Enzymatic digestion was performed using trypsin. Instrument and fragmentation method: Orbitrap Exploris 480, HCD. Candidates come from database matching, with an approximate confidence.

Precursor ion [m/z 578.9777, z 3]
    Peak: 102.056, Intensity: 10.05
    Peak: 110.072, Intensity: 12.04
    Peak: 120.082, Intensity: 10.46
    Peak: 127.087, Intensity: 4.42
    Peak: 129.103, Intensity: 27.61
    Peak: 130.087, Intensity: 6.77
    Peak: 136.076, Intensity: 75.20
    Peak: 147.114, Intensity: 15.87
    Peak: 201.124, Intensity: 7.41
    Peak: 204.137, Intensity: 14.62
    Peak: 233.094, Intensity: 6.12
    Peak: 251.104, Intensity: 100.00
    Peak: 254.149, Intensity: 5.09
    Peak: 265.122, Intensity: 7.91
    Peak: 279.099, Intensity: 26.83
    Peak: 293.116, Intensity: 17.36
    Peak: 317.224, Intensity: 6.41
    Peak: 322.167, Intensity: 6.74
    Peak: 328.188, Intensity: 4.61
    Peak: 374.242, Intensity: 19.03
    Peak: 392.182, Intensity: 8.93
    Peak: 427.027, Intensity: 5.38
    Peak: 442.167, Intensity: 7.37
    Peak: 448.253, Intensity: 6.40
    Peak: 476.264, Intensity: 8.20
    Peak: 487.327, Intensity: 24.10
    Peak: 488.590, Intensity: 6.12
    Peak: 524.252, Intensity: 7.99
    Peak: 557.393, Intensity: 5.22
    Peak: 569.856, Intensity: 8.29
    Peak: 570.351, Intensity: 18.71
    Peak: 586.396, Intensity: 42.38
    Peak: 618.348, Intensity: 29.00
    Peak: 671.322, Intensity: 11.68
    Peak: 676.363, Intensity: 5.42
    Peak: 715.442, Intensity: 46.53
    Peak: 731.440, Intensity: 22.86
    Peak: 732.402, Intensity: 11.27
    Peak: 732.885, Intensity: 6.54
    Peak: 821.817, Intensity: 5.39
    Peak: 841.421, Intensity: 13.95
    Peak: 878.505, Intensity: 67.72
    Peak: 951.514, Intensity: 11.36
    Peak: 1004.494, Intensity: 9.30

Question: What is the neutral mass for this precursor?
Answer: A neutral mass of 1733.911 Da follows from (m/z − 1.00728) × 3.

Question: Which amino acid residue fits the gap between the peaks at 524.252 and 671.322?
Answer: The spacing of 147.070 matches phenylalanine (F), whose residue mass is 147.068.

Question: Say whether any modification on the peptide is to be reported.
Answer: The answer is no.

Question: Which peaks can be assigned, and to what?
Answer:
- 147.114: y1 +K
- 618.348: y5
- 731.440: y6 +L
- 951.514: y8 +GY
- 476.264: y8^2+
- 488.590: y12^3+
- 524.252: b5
- 671.322: b6 +F
- 841.421: b8 +LG
- 1004.494: b9 +Y
- 129.103: y1-18
- 130.087: y1-17
- 254.149: b3-18
- 102.056: E immonium
- 110.072: H immonium
- 120.082: F immonium
- 136.076: Y immonium

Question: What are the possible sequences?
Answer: ATVHDFLGYLDKVEK
ID confidence: 0.99
Another precursor seems to contribute: DYYEVLGLGK, charge 2, m/z 578.80; its peaks: y2 204.137, b2 279.099, y3 317.224, y4 374.242, b3 442.167, y5 487.327, y6 586.396, y7 715.442, y8 878.505